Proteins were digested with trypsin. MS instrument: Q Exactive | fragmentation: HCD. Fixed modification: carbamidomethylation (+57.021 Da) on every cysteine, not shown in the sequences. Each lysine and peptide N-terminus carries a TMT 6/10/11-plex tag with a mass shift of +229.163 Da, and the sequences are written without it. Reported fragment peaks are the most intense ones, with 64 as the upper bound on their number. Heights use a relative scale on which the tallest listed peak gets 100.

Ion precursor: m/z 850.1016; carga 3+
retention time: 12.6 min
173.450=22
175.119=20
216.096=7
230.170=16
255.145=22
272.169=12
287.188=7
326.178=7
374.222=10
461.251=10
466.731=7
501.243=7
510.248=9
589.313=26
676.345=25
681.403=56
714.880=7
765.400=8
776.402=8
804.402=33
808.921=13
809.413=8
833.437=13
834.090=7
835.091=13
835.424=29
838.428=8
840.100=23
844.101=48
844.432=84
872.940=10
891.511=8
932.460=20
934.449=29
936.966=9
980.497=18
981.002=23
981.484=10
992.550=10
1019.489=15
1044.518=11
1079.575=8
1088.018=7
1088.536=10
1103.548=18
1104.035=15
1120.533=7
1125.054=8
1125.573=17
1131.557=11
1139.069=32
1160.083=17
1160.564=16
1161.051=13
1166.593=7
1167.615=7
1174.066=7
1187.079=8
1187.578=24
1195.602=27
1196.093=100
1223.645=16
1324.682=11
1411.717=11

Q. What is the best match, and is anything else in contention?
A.
- GSSQSQQSTSTGSSTARPGLAAPR: almost certain

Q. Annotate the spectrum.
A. 175.119 (y1) | 272.169 (y2) | 681.403 (y7) | 714.880 (y15 2+) | 765.400 (y16 2+) | 808.921 (y17 2+) | 872.940 (y18 2+) | 936.966 (y19 2+) | 980.497 (y20 2+) | 1044.518 (y21 2+) | 1131.557 (y23 2+) | 287.188 (b1) | 374.222 (b2) | 461.251 (b3) | 589.313 (b4) | 676.345 (b5) | 804.402 (b6) | 932.460 (b7) | 1019.489 (b8) | 1120.533 (b9) | 934.449 (b17 2+) | 1103.548 (b21 2+) | 1139.069 (b22 2+) | 1187.578 (b23 2+) | 255.145 (y2-NH3) | 326.178 (y3-NH3) | 891.511 (y9-NH3) | 992.550 (y10-NH3) | 1079.575 (y11-NH3) | 1223.645 (y13-NH3) | 1324.682 (y14-NH3) | 1411.717 (y15-NH3) | 776.402 (a6) | 844.101 (p-H2O 3+) | 844.432 (p-NH3 3+) | 216.096 (internal-SQ) | 230.170 (whole tag) | 981.002 (y20 2+ M+1)